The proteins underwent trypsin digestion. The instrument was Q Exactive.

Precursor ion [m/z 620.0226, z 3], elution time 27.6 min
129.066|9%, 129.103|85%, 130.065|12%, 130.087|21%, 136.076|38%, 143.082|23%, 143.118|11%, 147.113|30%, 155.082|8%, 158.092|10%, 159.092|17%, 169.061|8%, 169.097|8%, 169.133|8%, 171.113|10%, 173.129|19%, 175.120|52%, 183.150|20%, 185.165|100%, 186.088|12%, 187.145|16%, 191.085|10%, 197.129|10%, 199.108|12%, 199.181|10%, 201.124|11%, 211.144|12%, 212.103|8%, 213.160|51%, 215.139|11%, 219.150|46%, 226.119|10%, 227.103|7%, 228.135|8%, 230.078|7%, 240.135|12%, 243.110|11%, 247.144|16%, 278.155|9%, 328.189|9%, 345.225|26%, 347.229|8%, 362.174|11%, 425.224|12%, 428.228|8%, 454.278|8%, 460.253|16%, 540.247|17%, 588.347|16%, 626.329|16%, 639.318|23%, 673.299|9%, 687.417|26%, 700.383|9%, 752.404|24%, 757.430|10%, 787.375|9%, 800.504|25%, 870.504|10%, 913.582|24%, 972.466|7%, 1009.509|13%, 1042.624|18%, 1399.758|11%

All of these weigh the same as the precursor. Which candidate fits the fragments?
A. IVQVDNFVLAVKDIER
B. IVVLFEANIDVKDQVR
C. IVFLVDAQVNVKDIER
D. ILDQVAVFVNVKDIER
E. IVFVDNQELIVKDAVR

E. b and y ions with a match: 3 for A, 2 for B, 3 for C, 1 for D and 11 for E.

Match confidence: 99%
What each peak is: y(1)-NH3 at 158.09, y(1) at 175.12, a(2) at 185.17, b(2) at 213.16, y(3) at 345.23, int. FVD at 362.17, y(4) at 460.25, y(5) at 588.35, y(6) at 687.42, y(12)(2+) at 700.38, y(7) at 800.50, y(8) at 913.58, y(9) at 1042.62, y(12) at 1399.76